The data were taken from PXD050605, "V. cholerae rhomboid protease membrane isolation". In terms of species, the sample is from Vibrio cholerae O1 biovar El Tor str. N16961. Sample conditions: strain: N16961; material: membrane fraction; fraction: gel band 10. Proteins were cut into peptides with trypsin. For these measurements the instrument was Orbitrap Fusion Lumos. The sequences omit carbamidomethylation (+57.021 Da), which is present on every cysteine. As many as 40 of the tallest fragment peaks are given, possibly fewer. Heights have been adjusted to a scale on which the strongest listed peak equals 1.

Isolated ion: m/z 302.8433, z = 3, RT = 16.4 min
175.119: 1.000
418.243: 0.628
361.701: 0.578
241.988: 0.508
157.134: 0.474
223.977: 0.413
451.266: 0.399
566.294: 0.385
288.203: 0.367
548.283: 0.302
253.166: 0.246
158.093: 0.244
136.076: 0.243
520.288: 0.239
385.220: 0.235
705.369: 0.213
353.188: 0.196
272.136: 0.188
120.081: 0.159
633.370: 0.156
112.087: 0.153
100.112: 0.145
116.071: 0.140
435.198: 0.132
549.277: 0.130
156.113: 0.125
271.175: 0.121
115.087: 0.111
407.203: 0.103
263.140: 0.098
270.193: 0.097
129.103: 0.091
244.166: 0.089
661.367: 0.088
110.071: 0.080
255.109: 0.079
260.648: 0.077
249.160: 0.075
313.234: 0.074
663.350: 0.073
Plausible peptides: {"AIRDYLR": 0.99}
Modified residues: none; Elemental formula: C40H67N13O11; Monoisotopic mass: 905.5083 Da; Share of listed intensity explained: 65%; Backbone bonds with an ion: 6 of 6; Measured neutral mass: 905.508 Da; Stretches of unproven order: none
What each peak is:
  112.09 imm R-NH3
  136.08 imm Y
  157.13 a2
  158.09 y1-NH3
  175.12 y1
  270.19 y2-H2O
  271.18 y2-NH3
  272.14 int. RD
  288.20 y2
  313.23 a3
  353.19 y5-NH3 2+
  361.70 y5 2+
  385.22 int. IRD
  418.24 y6 2+
  435.20 int. RDY
  451.27 y3
  548.28 y4-H2O
  566.29 y4
  705.37 y5-NH3